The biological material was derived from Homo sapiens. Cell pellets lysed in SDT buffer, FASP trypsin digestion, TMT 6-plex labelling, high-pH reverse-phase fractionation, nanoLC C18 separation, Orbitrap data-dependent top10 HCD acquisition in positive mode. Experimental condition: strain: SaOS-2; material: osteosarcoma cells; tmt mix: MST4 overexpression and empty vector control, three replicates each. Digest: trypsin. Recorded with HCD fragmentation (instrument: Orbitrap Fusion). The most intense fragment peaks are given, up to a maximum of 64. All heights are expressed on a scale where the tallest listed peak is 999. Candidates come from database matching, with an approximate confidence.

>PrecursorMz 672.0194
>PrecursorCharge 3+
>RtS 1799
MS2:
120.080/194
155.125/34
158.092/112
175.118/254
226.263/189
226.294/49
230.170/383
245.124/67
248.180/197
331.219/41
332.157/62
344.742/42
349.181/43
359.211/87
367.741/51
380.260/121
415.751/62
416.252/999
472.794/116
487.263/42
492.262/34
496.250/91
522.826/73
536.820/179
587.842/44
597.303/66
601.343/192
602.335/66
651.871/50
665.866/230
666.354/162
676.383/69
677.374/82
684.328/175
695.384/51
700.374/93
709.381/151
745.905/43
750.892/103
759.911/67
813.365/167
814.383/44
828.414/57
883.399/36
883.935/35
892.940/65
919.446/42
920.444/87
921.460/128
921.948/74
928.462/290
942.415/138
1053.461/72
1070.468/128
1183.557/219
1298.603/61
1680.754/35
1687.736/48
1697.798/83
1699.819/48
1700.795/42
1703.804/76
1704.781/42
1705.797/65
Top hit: [+229.1629]-EK[+229.1629]DIQEESTFSSR (near certain, 99%)
Modified residues: a TMT 6/10/11-plex tag on the N-terminus and a TMT 6/10/11-plex tag on K2
Molecular formula: C80[13C]8H142N20[15N]2O31
Error: -2.8 ppm
Matched intensity: 61%
Protein match: Leucine-rich PPR motif-containing protein, mitochondrial (LRPPRC, P42704)
Residues: 65-77
Neutral mass: 2013.036 Da
Stretches of unproven order: K2-D3
Peak assignments: imm(F) (120.080); y(1)-NH3+ (158.092); y(1)+ (175.118); cleaved tag (230.170); y(2)-NH3+ (245.124); a(1)+ (331.219); y(3)-NH3+ (332.157); y(3)+ (349.181); b(1)+ (359.211); b(3)++ (416.252); b(4)++ (472.794); y(4)+ (496.250); b(5)++ (536.820); y(5)+ (597.303); b(6)++ (601.343); b(7)++ (665.866); y(6)+ (684.328); b(8)-H2O++ (700.374); b(8)++ (709.381); b(9)-H2O++ (750.892); b(9)++ (759.911); y(7)+ (813.365); y(12)++ (828.414); y(8)+ (942.415); y(9)+ (1070.468); y(10)+ (1183.557)